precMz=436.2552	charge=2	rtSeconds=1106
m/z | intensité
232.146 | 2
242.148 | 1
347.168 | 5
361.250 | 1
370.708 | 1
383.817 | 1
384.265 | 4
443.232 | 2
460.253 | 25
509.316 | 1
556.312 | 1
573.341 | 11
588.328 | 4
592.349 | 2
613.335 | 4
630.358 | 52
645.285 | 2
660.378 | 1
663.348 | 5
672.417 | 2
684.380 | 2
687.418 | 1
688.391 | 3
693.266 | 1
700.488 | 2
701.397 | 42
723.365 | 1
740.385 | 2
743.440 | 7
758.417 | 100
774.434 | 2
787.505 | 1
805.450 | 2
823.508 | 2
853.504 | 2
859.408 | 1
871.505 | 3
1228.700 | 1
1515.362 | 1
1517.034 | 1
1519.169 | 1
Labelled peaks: 347.168 = y3, 460.253 = y4, 573.341 = y5, 630.358 = y6, 701.397 = y7, 758.417 = y8, 242.148 = b3, 556.312 = y5-NH3, 613.335 = y6-NH3, 370.708 = y8-H2O²⁺, 871.505 = precursor
Leading candidate: LGAGLIDGR, confident, 99%
Chemical formula: C37H66N12O12 | Precursor mass error: +4.0 ppm | Explained intensity: 80% | Neutral mass: 870.496 Da

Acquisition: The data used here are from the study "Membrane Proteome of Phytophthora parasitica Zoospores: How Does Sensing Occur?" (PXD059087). The origin of the sample is Phytophthora nicotianae. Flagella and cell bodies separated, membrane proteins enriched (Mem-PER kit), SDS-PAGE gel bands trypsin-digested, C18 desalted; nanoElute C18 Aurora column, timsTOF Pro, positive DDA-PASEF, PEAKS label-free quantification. Recorded for this sample: material: zoospore flagella membrane fraction; time: zoospore stage; medium: V8 liquid medium, then 2% water agar for 7 days, zoospores released in water; extract: membrane-enriched (Mem-PER), SDS-PAGE gel band in-gel tryptic digest. The peptides come from proteins digested with trypsin. Instrument: timsTOF Pro.